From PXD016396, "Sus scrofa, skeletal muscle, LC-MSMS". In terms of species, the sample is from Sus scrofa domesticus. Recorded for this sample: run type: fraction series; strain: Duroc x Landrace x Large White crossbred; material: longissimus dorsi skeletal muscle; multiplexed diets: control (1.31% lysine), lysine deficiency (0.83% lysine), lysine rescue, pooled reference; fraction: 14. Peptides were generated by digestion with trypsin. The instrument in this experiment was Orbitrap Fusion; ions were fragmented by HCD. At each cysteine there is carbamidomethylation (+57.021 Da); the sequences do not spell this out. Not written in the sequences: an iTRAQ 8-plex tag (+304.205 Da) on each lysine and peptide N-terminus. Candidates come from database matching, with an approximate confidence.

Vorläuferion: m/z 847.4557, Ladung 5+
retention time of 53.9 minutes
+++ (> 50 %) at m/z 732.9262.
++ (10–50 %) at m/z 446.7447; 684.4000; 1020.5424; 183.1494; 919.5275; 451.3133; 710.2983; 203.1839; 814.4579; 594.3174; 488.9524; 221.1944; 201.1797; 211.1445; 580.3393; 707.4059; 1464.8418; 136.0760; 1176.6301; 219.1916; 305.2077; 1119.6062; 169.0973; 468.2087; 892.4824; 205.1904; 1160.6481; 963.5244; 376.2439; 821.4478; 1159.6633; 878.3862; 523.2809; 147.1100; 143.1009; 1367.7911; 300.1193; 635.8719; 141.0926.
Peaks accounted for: 136.0760: Imm-Y, 169.0973: int. PA, 183.1494: int. PI-CO, 211.1445: int. PI, 300.1193: int. PSD, 376.2439: b(1), 451.3133: y(1), 468.2087: int. PSDPA, 488.9524: y(11) 3+, 523.2809: b(2), 594.3174: b(3), 635.8719: y(9) 2+, 684.4000: y(10) 2+, 707.4059: b(4), 732.9262: y(11) 2+, 814.4579: y(12) 2+, 821.4478: b(5), 892.4824: b(6), 919.5275: y(14) 2+, 963.5244: b(7), 1020.5424: b(8), 1119.6062: b(9), 1176.6301: b(10), 1367.7911: y(10), 1464.8418: y(11)
Candidates:
* AM(ox)AINAAGVGPPSEPSDPAVAGDPIYPPGPPSRPEVK: strong, 90%
Precursor error: +9.1 ppm; Measured neutral mass: 4232.242 Da; Residues the ladder does not order: P11-D23, P24-I25, G29-V36